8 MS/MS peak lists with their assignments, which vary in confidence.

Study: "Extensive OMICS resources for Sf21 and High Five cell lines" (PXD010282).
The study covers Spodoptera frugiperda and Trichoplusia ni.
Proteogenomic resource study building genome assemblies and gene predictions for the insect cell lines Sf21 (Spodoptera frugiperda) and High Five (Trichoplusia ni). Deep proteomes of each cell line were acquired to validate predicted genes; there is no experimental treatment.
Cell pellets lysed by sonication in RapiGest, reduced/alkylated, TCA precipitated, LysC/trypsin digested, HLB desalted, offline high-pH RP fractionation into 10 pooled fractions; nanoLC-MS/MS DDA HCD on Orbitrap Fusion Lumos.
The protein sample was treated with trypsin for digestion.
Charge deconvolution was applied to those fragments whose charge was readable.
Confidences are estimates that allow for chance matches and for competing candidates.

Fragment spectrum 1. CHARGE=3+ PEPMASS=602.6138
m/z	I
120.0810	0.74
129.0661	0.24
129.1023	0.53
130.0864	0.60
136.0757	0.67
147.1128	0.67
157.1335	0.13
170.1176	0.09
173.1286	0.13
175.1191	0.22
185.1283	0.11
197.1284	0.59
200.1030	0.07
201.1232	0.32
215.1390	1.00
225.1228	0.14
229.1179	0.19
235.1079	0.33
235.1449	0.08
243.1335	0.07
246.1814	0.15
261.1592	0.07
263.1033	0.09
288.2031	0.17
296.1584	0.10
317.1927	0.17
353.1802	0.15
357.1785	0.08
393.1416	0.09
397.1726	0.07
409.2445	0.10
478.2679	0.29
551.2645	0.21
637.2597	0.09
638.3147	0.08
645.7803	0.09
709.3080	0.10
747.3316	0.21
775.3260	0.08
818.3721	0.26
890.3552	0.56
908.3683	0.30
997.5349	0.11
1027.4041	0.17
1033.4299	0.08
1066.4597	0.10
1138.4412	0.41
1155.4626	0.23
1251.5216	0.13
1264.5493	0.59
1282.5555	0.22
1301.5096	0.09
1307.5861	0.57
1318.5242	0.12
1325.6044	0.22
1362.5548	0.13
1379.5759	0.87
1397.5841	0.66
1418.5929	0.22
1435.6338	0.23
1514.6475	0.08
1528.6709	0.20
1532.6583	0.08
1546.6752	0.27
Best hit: EIQALAEDFLNDYVK and a calcium ion in place of two protons (+37.947 Da), position not fixed by the fragments (confidence 0.90)
Fragment ions: {"147.1128": "y1", "246.1814": "y2", "409.2445": "y3", "638.3147": "y5", "1251.5216": "y10", "1435.6338": "y12", "243.1335": "b2", "908.3683": "b8", "1282.5555": "b11", "1397.5841": "b12", "129.1023": "y1-H2O", "130.0864": "y1-NH3", "1033.4299": "y8-H2O", "1546.6752": "y13-NH3", "225.1228": "b2-H2O", "353.1802": "b3-H2O", "890.3552": "b8-H2O", "1264.5493": "b11-H2O", "1379.5759": "b12-H2O", "215.1390": "a2", "157.1335": "int. AL-CO", "185.1283": "int. AL", "200.1030": "int. QA", "261.1592": "int. FL", "393.1416": "int. NDY", "120.0810": "imm. F", "136.0757": "imm. Y"}

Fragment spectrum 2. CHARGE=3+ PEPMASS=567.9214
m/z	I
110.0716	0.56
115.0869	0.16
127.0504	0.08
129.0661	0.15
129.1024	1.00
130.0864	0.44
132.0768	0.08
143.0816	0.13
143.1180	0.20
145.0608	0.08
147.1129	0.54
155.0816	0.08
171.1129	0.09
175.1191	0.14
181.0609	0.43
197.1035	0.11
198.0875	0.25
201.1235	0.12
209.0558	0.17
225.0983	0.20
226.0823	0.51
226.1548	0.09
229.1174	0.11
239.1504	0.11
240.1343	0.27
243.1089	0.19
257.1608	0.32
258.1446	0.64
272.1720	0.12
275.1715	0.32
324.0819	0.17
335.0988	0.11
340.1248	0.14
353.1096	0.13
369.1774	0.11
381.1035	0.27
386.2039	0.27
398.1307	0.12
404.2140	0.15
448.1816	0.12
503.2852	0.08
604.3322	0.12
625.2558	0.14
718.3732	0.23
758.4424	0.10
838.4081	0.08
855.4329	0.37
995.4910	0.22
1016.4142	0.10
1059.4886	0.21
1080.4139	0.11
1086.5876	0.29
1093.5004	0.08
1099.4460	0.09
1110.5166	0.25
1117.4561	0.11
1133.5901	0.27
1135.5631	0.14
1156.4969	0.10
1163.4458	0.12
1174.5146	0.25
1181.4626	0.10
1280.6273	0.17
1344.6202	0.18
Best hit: QNN(deam)GLDGM(ox)HNTVEQK (confidence 0.90)
Fragment ions: {"147.1129": "y1", "275.1715": "y2", "404.2140": "y3", "503.2852": "y4", "604.3322": "y5", "718.3732": "y6", "855.4329": "y7", "1059.4886": "y9", "1174.5146": "y10", "1344.6202": "y12", "243.1089": "b2", "129.1024": "y1-H2O", "130.0864": "y1-NH3", "257.1608": "y2-H2O", "258.1446": "y2-NH3", "386.2039": "y3-H2O", "838.4081": "y7-NH3", "995.4910": "y9-CH4SO", "1110.5166": "y10-CH4SO", "1156.4969": "y10-H2O", "1280.6273": "y12-CH4SO", "225.0983": "b2-H2O", "226.0823": "b2-NH3", "340.1248": "b3-H2O", "398.1307": "b4-NH3", "625.2558": "b6-H2O", "1080.4139": "b10-H2O", "1181.4626": "b11-H2O", "143.1180": "int. GL-CO", "171.1129": "int. GL", "201.1235": "int. TV", "229.1174": "int. LD", "110.0716": "imm. H"}

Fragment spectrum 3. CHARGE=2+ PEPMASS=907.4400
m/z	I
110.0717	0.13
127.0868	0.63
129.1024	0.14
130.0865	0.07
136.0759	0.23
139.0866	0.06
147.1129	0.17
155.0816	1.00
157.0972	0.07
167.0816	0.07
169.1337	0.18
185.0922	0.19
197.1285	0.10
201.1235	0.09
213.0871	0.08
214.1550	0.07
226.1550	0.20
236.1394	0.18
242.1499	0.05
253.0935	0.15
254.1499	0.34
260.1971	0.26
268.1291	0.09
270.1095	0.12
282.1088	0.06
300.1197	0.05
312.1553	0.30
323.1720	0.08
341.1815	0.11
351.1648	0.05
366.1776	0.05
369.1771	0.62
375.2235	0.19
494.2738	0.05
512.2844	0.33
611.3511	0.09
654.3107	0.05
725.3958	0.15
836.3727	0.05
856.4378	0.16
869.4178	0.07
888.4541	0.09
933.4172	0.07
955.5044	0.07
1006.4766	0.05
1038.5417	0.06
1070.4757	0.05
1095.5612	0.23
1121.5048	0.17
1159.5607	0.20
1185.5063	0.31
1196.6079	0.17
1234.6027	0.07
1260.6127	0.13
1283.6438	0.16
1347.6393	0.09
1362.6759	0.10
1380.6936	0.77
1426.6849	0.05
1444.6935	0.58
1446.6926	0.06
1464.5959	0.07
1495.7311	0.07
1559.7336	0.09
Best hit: GPVDPSTGM(ox)VMNVHDLK via the M+1 peak (confidence 0.99)
Fragment ions: {"147.1129": "y1", "260.1971": "y2", "375.2235": "y3", "512.2844": "y4", "611.3511": "y5", "725.3958": "y6", "856.4378": "y7", "955.5044": "y8", "1159.5607": "y10", "1260.6127": "y11", "1347.6393": "y12", "1444.6935": "y13", "1559.7336": "y14", "155.0816": "b2", "254.1499": "b3", "369.1771": "b4", "654.3107": "b7", "129.1024": "y1-H2O", "130.0865": "y1-NH3", "494.2738": "y4-H2O", "1038.5417": "y9-CH4SO", "1095.5612": "y10-CH4SO", "1196.6079": "y11-CH4SO", "1283.6438": "y12-CH4SO", "1380.6936": "y13-CH4SO", "1426.6849": "y13-H2O", "1495.7311": "y14-CH4SO", "869.4178": "y16-H2O^2", "236.1394": "b3-H2O", "351.1648": "b4-H2O", "127.0868": "a2", "226.1550": "a3", "341.1815": "a4", "157.0972": "int. PS-CO", "167.0816": "int. PS-H2O", "169.1337": "int. PV-CO", "185.0922": "int. PS", "197.1285": "int. PV", "213.0871": "int. DP", "253.0935": "int. HD", "282.1088": "int. DPS-H2O", "300.1197": "int. DPS", "312.1553": "int. PVD", "366.1776": "int. HDL", "110.0717": "imm. H"}

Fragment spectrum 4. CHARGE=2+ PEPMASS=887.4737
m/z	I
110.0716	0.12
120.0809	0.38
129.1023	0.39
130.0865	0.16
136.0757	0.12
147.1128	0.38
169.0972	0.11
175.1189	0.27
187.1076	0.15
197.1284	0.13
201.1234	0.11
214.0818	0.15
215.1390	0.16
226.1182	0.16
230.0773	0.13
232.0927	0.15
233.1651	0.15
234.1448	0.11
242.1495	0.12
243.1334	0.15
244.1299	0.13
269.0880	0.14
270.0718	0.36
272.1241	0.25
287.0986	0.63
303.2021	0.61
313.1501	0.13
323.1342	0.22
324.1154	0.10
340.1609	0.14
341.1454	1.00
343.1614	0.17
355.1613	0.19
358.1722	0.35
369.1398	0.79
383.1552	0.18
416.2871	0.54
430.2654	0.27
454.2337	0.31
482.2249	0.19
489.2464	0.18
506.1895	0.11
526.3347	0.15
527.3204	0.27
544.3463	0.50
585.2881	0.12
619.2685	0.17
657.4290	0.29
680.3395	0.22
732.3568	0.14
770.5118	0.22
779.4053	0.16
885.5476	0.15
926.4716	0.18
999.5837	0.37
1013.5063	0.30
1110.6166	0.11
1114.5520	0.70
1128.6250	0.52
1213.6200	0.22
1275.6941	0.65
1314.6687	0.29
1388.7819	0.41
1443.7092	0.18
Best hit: NN(deam)GVLFENDLIQIGVK (confidence 0.98)
Fragment ions: {"147.1128": "y1", "303.2021": "y3", "416.2871": "y4", "544.3463": "y5", "657.4290": "y6", "770.5118": "y7", "885.5476": "y8", "999.5837": "y9", "1128.6250": "y10", "1275.6941": "y11", "1388.7819": "y12", "230.0773": "b2", "287.0986": "b3", "129.1023": "y1-H2O", "130.0865": "y1-NH3", "527.3204": "y5-NH3", "1110.6166": "y10-H2O", "269.0880": "b3-H2O", "270.0718": "b3-NH3", "369.1398": "b4-NH3", "482.2249": "b5-NH3", "242.1495": "int. IQ", "272.1241": "int. N(deam)GV", "343.1614": "int. NDL", "506.1895": "int. FEND", "120.0809": "imm. F"}

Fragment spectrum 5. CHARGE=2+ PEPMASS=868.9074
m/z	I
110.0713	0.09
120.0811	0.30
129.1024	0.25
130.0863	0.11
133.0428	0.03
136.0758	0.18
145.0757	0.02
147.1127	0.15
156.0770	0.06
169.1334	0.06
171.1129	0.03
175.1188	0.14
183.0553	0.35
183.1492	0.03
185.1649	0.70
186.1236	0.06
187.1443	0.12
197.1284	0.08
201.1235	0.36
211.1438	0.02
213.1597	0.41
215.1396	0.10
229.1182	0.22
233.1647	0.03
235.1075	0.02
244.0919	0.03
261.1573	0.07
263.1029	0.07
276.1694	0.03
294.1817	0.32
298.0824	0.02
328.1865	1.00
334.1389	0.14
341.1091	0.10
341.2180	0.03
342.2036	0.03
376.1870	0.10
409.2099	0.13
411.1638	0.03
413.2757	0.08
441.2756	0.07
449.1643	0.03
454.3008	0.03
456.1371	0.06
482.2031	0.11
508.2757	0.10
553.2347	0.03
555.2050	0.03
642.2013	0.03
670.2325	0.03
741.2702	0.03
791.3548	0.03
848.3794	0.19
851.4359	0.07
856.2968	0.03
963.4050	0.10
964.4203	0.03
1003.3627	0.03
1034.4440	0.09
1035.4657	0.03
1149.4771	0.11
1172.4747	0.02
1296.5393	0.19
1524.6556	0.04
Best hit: VIDIFDADGN(-nh3)GEVDFK (confidence 0.70); alternatively none of these (confidence 0.30)
Fragment ions: {"147.1127": "y1", "294.1817": "y2", "409.2099": "y3", "508.2757": "y4", "791.3548": "y7", "848.3794": "y8", "963.4050": "y9", "482.2031": "y9^2", "1034.4440": "y10", "1149.4771": "y11", "1296.5393": "y12", "1524.6556": "y14", "213.1597": "b2", "328.1865": "b3", "441.2756": "b4", "129.1024": "y1-H2O", "130.0863": "y1-NH3", "276.1694": "y2-H2O", "185.1649": "a2", "413.2757": "a4", "201.1235": "int. ID-CO", "229.1182": "int. ID", "235.1075": "int. FD-CO", "244.0919": "int. ADG", "263.1029": "int. FD", "334.1389": "int. FDA", "341.1091": "int. ADGN(-nh3)", "342.2036": "int. IDI", "376.1870": "int. DIF", "449.1643": "int. FDAD", "120.0811": "imm. F"}

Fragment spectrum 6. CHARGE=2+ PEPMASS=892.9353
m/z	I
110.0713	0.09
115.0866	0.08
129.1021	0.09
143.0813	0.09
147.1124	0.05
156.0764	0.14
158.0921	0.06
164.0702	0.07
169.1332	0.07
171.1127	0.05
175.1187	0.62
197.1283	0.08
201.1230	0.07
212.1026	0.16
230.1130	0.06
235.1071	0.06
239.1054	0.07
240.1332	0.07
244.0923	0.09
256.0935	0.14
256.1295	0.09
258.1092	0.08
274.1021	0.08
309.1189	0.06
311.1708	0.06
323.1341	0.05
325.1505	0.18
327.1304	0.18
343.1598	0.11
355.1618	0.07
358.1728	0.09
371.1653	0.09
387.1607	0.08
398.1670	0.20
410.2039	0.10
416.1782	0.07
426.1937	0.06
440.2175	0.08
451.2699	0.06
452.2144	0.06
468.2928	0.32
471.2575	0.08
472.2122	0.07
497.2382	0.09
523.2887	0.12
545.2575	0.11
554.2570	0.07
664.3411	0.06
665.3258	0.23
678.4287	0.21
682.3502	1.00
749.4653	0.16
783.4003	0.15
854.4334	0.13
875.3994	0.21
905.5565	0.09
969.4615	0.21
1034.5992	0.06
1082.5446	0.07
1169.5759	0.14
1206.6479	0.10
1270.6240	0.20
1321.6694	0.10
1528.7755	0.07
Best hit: AADGTVTSIDATPNLD(-h2o)NK (confidence 0.85); alternatively none of these (confidence 0.15)
Fragment ions: {"147.1124": "y1", "358.1728": "y3", "471.2575": "y4", "682.3502": "y6", "783.4003": "y7", "854.4334": "y8", "969.4615": "y9", "1082.5446": "y10", "1169.5759": "y11", "1270.6240": "y12", "143.0813": "b2", "258.1092": "b3", "416.1782": "b5", "129.1021": "y1-H2O", "664.3411": "y6-H2O", "665.3258": "y6-NH3", "398.1670": "b5-H2O", "497.2382": "b6-H2O", "115.0866": "a2", "230.1130": "a3", "244.0923": "int. ADG", "256.0935": "int. DGT-H2O", "274.1021": "int. DGT", "325.1505": "int. NLD(-h2o)"}

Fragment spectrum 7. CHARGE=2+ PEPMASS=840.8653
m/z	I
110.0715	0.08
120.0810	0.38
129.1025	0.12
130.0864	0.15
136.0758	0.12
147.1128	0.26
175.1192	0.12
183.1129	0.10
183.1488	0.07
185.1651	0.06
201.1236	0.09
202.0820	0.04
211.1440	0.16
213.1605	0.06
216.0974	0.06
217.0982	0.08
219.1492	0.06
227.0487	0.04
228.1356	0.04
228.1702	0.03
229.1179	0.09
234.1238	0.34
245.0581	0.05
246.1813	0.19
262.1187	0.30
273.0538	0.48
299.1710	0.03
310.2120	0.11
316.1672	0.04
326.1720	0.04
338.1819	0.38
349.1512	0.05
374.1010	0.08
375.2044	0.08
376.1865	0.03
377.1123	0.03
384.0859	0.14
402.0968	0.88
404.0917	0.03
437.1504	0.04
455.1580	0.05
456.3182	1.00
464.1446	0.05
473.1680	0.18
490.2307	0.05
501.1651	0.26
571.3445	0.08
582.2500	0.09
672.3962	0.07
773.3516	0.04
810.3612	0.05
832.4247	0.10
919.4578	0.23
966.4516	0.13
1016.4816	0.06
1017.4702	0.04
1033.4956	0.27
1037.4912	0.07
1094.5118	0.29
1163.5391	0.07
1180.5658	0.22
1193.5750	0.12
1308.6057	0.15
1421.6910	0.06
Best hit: C(pyrocam)EEVFNSC(cam)TDPLVK (confidence 0.75); alternatively none of these (confidence 0.25)
Fragment ions: {"147.1128": "y1", "246.1813": "y2", "456.3182": "y4", "571.3445": "y5", "672.3962": "y6", "832.4247": "y7", "919.4578": "y8", "1033.4956": "y9", "1180.5658": "y10", "273.0538": "b2", "402.0968": "b3", "501.1651": "b4", "129.1025": "y1-H2O", "130.0864": "y1-NH3", "228.1702": "y2-H2O", "1016.4816": "y9-NH3", "1163.5391": "y10-NH3", "384.0859": "b3-H2O", "245.0581": "a2", "374.1010": "a3", "473.1680": "a4", "183.1488": "int. PL-CO", "185.1651": "int. LV-CO", "201.1236": "int. EV-CO", "202.0820": "int. NS", "211.1440": "int. PL", "213.1605": "int. LV", "229.1179": "int. EV", "234.1238": "int. FN-CO", "262.1187": "int. FN", "310.2120": "int. PLV", "326.1720": "int. DPL", "349.1512": "int. FNS", "376.1865": "int. EVF", "377.1123": "int. C(cam)TD", "464.1446": "int. SC(cam)TD", "490.2307": "int. EVFN", "120.0810": "imm. F"}

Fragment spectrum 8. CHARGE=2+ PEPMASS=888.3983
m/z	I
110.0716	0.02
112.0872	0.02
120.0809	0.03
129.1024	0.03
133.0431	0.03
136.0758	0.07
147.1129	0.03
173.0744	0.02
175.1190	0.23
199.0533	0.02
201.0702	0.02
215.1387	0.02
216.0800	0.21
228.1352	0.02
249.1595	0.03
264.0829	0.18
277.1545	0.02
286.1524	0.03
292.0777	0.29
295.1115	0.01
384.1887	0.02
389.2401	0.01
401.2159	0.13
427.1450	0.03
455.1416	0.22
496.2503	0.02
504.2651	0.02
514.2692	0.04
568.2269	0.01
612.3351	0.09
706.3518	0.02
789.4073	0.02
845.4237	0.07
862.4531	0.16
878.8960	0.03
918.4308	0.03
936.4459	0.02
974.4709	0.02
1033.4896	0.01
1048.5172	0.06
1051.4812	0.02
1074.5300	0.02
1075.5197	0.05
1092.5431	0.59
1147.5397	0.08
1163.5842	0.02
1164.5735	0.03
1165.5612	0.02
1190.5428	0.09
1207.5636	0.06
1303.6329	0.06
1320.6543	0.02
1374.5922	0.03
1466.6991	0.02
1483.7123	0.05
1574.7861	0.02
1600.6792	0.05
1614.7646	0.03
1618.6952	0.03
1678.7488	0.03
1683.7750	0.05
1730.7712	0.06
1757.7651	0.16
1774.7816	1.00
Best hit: C(cam)MYIDTEGTFRPER via the M+1 peak (confidence 0.99)
Fragment ions: {"175.1190": "y1", "401.2159": "y3", "862.4531": "y7", "496.2503": "y8^2", "1092.5431": "y9", "1207.5636": "y10", "1320.6543": "y11", "1483.7123": "y12", "1614.7646": "y13", "292.0777": "b2", "455.1416": "b3", "568.2269": "b4", "1374.5922": "b11", "1600.6792": "b13", "286.1524": "y2-H2O", "384.1887": "y3-NH3", "845.4237": "y7-NH3", "974.4709": "y8-NH3", "1074.5300": "y9-H2O", "1075.5197": "y9-NH3", "1190.5428": "y10-NH3", "1303.6329": "y11-NH3", "1466.6991": "y12-NH3", "133.0431": "a1", "264.0829": "a2", "427.1450": "a3", "878.8960": "parent-H2O^2", "1774.7816": "parent", "249.1595": "int. YI-CO", "277.1545": "int. YI", "295.1115": "int. MY", "112.0872": "imm. R-NH3", "120.0809": "imm. F", "136.0758": "imm. Y"}